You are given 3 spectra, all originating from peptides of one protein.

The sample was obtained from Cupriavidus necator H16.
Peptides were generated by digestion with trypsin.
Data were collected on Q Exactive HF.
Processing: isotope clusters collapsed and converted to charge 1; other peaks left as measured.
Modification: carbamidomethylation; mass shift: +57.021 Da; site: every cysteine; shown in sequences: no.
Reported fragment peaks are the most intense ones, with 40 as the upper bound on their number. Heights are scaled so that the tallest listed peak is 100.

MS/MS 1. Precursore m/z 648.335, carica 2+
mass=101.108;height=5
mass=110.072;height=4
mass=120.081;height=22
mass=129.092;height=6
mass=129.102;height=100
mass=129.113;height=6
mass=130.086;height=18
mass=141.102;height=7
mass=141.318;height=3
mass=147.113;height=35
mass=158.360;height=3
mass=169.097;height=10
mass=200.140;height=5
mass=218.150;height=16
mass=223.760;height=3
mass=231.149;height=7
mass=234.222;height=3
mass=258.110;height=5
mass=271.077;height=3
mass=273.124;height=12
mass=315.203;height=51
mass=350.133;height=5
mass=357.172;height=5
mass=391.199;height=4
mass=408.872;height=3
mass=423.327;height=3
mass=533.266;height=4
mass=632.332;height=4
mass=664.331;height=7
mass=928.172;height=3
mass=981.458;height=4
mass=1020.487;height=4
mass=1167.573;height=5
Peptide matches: {"KFDAAVSFDPAK": "99%"}
Assignments:
y1-H2O: 129.102
y3: 315.203
y1: 147.113
F immonium: 120.081
y1-NH3: 130.086
y2: 218.150
int(PA): 169.097
int(PA-CO): 141.102
y6: 664.331
y11: 1167.573
int(DAA): 258.110
y2-H2O: 200.140
a1: 101.108
int(SFD): 350.133
b9: 981.458
y10: 1020.487
b5: 533.266
b3: 391.199
b6: 632.332

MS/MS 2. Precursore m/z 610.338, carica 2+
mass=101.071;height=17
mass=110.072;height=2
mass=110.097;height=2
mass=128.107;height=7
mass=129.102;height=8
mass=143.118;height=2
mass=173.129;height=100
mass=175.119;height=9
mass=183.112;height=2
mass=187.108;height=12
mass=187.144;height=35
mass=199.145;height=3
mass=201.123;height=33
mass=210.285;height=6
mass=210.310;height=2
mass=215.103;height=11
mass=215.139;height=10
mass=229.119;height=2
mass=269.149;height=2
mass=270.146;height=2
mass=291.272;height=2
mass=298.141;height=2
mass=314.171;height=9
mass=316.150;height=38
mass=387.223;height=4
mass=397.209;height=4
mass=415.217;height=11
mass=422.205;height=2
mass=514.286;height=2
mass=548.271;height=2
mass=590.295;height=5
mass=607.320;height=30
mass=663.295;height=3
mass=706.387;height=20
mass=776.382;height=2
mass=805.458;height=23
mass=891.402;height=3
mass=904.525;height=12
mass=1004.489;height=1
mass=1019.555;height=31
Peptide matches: {"TVDVVVPATYR": "99%"}
Assignments:
a2: 173.129
b3: 316.150
b2: 201.123
y9: 1019.555
y5: 607.320
y7: 805.458
y6: 706.387
int(VD-CO): 187.108
y8: 904.525
int(VD): 215.103
b4: 415.217
int(VDV): 314.171
y1: 175.119
y5-NH3: 590.295
a4: 387.223
b4-H2O: 397.209
int(VV): 199.145
int(PAT): 270.146
b5: 514.286
b3-H2O: 298.141
b2-H2O: 183.112
y3-NH3: 422.205

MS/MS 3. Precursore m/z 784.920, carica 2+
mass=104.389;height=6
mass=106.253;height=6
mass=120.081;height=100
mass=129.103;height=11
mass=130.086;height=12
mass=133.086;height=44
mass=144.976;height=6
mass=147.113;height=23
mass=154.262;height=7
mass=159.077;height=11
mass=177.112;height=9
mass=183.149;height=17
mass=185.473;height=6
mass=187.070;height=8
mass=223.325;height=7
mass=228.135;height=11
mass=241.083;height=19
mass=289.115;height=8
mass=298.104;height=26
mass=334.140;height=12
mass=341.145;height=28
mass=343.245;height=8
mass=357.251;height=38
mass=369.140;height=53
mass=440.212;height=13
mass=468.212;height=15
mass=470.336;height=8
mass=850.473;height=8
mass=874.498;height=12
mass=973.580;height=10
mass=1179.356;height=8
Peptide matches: {"(-17.03)-QEGAVQVFEGALPIK": "99%"}
Assignments:
F immonium: 120.081
b4: 369.140
y3: 357.251
a4: 341.145
b3: 298.104
y1: 147.113
b2: 241.083
b5: 468.212
a5: 440.212
int(FEG): 334.140
y8: 874.498
y1-NH3: 130.086
int(VQ): 228.135
y1-H2O: 129.103
y9: 973.580
y4: 470.336

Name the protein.
Polyisoprenoid-binding protein (H16_A3122, Q0K724).

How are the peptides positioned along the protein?
KFDAAVSFDPAK (54-65), TVDVVVPATYR (132-142), QEGAVQVFEGALPIK (143-157).

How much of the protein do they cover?
covered=38; length=189 residues; coverage=20%